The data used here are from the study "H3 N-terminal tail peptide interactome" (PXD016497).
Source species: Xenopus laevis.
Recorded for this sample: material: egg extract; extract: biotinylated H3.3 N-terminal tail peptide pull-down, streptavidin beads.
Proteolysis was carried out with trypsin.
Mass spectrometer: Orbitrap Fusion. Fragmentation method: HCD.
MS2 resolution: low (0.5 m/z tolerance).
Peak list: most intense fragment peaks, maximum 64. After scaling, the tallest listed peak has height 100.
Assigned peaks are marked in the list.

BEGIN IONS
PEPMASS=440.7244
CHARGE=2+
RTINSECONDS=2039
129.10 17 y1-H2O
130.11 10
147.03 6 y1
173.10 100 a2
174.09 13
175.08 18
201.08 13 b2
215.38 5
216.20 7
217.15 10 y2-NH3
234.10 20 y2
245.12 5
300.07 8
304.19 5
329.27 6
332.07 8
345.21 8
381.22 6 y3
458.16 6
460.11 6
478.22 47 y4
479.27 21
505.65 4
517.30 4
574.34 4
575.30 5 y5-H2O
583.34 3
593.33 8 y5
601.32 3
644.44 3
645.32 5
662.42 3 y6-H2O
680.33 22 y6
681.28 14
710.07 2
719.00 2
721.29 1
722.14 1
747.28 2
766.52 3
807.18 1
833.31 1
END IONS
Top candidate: SLSDPFSK (very strong, 99%)
Modifications: none
Precursor mass error: +0.5 ppm
Intensity explained: 59%
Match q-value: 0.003
Precursor neutral mass: 879.434 Da